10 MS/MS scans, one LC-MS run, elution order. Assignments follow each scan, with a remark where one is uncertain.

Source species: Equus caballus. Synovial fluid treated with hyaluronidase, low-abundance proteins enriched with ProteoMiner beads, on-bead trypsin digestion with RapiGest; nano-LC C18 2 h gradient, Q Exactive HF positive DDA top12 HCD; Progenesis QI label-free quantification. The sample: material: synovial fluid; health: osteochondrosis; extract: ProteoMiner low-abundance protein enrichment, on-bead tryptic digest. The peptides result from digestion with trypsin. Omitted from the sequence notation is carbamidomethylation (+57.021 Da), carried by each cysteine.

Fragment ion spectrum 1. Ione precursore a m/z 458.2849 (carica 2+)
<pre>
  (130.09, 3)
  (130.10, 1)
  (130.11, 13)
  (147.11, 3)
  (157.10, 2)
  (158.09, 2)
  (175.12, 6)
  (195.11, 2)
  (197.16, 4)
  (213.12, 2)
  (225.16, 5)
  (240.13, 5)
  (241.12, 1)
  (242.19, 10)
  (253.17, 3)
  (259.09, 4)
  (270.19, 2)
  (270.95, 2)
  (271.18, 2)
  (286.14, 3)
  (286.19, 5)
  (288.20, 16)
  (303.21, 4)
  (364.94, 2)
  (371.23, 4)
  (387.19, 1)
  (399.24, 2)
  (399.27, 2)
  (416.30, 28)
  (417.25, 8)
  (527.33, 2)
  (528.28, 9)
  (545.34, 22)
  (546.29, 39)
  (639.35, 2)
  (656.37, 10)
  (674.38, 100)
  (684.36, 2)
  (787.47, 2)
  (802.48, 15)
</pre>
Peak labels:
y1 +K	147.11
y2 +R	303.21
y3 +I	416.30
y4 +E	545.34
y5 +E	674.38
y6 +K	802.48
b2 +LK	242.19
b3 +E	371.23
y1-NH3	130.09
y2-NH3	286.19
y3-NH3	399.27
y4-H2O	527.33
y5-H2O	656.37
b2-NH3	225.16
int. EE	259.09
int. IR	270.19
int. KEE	387.19
int. EIR	399.24
int. EEIR	528.28
First choice: LKEEIRK (confidence 90%)
Precursor mass error: +0.4 ppm
Matched intensity: 66%
Residues whose order the peaks leave open: none

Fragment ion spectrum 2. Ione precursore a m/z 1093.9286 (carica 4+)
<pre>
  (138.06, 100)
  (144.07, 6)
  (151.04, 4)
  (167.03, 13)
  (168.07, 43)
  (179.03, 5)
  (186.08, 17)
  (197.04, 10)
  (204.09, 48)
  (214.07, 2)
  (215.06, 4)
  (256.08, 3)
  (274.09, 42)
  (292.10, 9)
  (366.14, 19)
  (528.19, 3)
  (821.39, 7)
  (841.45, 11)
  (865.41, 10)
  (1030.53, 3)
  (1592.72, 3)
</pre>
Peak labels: no ion series assigned
First choice: unknown

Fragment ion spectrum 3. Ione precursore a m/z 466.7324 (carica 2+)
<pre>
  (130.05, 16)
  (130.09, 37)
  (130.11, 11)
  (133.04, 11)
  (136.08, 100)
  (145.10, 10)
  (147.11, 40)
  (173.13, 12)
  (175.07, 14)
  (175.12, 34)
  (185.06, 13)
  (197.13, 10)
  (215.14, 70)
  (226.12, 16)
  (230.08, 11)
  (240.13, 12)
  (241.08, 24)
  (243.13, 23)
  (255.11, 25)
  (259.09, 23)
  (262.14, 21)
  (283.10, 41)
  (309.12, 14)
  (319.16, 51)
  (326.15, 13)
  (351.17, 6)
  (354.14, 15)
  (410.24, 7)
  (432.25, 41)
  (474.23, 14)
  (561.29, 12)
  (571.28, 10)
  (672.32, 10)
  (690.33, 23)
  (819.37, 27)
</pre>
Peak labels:
y1 +K	147.11
y2 +D	262.14
y5 +LDA	561.29
y6 +E	690.33
y7 +E	819.37
b2 +LE	243.13
y1-NH3	130.09
y6-H2O	672.32
a2	215.14
First choice: LEELDADK (confidence 85%)
Precursor mass error: +0.4 ppm
Matched intensity: 32%
Source protein: ATP-binding cassette sub-family F member 2 (ABCF2, A0A5F5PNE7)
Residues whose order the peaks leave open: L4-A6

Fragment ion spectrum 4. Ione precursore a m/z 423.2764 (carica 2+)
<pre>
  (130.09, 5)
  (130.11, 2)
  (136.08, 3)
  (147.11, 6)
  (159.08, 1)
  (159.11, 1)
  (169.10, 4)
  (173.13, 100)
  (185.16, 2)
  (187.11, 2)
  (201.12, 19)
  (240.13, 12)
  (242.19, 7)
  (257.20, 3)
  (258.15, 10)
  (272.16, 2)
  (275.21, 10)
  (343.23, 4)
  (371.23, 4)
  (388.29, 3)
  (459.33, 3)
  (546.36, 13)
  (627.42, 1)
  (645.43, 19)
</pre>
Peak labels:
y1 +K	147.11
y2 +K	275.21
y3 +L	388.29
y4 +A	459.33
y5 +S	546.36
y6 +V	645.43
b2 +SI	201.12
y1-NH3	130.09
y2-H2O	257.20
y6-H2O	627.42
a2	173.13
int. SA	159.08
int. VS-CO	159.11
int. VS-H2O	169.10
int. VS	187.11
int. VSA-H2O	240.13
int. LK	242.19
int. VSA	258.15
int. SAL	272.16
int. IVSA	371.23
First choice: SIVSALKK (confidence 98%)
Precursor mass error: +0.1 ppm
Matched intensity: 95%
Source protein: Complement C5 (C5, A0A9L0RMF3)
Residues whose order the peaks leave open: S1-I2

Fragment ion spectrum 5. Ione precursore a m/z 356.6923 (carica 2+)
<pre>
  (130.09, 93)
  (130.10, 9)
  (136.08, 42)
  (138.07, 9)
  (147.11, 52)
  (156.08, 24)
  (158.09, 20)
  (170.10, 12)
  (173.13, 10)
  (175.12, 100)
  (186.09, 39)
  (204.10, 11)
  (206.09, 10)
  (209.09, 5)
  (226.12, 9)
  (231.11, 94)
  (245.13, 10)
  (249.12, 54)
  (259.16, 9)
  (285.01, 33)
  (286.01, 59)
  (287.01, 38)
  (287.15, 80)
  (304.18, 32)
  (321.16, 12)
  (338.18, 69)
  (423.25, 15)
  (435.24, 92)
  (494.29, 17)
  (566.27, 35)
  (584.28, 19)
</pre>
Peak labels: no ion series assigned
First choice: unidentified

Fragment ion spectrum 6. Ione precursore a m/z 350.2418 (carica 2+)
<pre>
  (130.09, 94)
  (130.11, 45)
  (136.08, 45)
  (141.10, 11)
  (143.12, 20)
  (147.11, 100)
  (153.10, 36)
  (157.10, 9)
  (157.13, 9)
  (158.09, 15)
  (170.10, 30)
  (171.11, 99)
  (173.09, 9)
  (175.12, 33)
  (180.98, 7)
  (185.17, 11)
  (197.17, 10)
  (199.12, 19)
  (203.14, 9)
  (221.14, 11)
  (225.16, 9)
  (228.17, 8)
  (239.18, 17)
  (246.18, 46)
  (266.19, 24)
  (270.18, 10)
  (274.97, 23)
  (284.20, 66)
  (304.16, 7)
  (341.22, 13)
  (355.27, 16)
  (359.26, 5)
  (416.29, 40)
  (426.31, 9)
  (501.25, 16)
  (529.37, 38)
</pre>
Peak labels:
y1 +K	147.11
y2 +V	246.18
y4 +VA	416.29
y5 +L	529.37
b2 +GL	171.11
b3 +L	284.20
y1-NH3	130.09
y2-H2O	228.17
b2-H2O	153.10
b3-H2O	266.19
a2	143.12
int. VAV	270.18
First choice: GLLVAVK (confidence 50%)

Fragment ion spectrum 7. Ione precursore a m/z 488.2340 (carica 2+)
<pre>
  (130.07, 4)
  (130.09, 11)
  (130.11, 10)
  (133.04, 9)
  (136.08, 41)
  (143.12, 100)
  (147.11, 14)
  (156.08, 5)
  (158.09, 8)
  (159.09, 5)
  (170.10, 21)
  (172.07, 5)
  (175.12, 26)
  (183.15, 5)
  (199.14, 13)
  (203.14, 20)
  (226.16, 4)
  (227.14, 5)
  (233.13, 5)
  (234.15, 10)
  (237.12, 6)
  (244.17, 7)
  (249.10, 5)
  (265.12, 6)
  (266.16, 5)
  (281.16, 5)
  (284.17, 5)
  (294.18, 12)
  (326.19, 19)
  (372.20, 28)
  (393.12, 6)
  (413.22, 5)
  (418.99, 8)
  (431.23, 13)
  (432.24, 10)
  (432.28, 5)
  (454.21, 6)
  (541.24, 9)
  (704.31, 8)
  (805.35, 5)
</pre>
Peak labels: no ion series assigned
First choice: no confident match

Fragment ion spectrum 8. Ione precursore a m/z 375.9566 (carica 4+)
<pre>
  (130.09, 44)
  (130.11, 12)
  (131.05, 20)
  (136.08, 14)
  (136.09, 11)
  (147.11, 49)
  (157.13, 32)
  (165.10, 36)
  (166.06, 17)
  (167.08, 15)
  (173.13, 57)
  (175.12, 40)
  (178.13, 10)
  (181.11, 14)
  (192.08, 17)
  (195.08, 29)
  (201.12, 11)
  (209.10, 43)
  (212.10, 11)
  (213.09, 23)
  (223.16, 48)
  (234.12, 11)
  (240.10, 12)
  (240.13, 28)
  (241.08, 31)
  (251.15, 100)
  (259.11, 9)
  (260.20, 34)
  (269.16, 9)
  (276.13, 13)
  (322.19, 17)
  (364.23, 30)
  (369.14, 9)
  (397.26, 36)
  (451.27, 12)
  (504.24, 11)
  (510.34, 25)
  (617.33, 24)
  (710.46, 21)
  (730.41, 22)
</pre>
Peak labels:
y1 +K	147.11
y2 +L	260.20
y3 +H	397.26
y4 +L	510.34
y6 +SL	710.46
b2 +FQ	276.13
y1-NH3	130.09
b2-NH3	259.11
int. LLH	364.23
int. SLLH	451.27
First choice: FQEEEKSLLHLK (confidence 95%)
Precursor mass error: -0.7 ppm
Matched intensity: 27%
Source protein: Paraoxonase (PON1, F7DTV1)
Residues whose order the peaks leave open: F1-Q2, E3-K6, S7-L8

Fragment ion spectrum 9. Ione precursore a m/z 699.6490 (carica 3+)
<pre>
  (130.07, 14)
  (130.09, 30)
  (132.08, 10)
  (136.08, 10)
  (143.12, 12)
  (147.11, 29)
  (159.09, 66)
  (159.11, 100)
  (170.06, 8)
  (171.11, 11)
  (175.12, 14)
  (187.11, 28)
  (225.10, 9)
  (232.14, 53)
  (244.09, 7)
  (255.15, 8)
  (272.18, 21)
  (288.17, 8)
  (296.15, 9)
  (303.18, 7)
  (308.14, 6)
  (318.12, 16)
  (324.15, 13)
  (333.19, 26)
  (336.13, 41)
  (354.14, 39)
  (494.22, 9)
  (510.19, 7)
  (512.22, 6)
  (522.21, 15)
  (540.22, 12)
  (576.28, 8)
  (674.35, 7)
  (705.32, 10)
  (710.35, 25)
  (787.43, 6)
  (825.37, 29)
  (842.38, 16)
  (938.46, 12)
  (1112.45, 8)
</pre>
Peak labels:
y1 +K	147.11
y2 +W	333.19
y4 +NE	576.28
y5 +E	705.32
y6 +H	842.38
b3 +ESH	354.14
b4 +W	540.22
y1-NH3	130.09
b3-H2O	336.13
b4-H2O	522.21
a4	512.22
int. EHEN	510.19
Imm-W	159.09
First choice: ESHWIGLTDSEHENEWK (confidence 90%)
Precursor mass error: +0.8 ppm
Matched intensity: 40%
Source protein: Collectin-12 (COLEC12, A0A3Q2HGB8)
Residues whose order the peaks leave open: E1-H3, I5-E11, N14-E15

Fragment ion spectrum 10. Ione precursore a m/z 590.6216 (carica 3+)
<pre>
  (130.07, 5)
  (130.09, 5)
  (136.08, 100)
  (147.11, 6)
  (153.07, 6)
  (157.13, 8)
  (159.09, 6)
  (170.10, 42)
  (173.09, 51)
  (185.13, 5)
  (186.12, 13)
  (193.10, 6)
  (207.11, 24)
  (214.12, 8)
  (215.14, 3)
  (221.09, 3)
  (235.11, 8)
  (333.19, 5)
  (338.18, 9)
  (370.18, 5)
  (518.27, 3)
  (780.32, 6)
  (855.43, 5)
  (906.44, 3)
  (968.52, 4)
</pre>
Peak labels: no ion series assigned
First choice: unknown